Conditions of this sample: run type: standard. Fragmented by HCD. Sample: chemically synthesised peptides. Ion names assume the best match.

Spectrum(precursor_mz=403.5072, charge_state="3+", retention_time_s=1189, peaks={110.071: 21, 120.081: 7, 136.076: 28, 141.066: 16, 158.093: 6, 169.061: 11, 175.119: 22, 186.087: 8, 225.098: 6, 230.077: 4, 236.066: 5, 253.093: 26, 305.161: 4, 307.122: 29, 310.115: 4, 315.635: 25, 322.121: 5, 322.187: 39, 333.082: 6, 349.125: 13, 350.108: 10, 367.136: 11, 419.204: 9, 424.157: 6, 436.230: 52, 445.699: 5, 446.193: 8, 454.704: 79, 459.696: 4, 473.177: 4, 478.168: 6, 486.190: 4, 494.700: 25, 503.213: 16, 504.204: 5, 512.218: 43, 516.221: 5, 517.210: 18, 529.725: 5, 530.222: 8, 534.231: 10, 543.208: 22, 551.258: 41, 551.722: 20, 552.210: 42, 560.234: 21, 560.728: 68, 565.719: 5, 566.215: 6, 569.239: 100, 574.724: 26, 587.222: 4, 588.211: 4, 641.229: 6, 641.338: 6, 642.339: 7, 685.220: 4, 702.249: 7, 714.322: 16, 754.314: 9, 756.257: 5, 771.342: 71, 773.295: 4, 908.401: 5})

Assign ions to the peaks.
175.119 y(1), 322.187 y(2), 436.230 y(3), 551.258 y(4), 714.322 y(5), 771.342 y(6), 908.401 y(7), 454.704 y(7)^2, 512.218 y(8)^2, 569.239 y(9)^2, 186.087 b(2), 305.161 y(2)-NH3, 419.204 y(3)-NH3, 534.231 y(4)-NH3, 754.314 y(6)-NH3, 445.699 y(7)-H2O^2, 446.193 y(7)-NH3^2, 503.213 y(8)-H2O^2, 560.234 y(9)-H2O^2, 560.728 y(9)-NH3^2, 169.061 b(2)-NH3, 478.168 b(5)-NH3, 641.229 b(6)-NH3, 756.257 b(7)-NH3, 158.093 a(2), 225.098 DH-CO internal, 230.077 ND internal, 253.093 DH internal, 310.115 DHG internal, 367.136 NDH internal, 424.157 NDHG internal, 473.177 DHGY internal, 110.071 imm. H, 120.081 imm. F, 136.076 imm. Y

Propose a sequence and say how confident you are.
{"ANDHGYDNFR": "99%"}

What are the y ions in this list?
y1, y2, y3, y4, y5, y6, y7, y8 and y9.

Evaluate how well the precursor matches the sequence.
theoretical_mz=403.5075; error=-0.7 ppm.

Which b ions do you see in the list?
b2.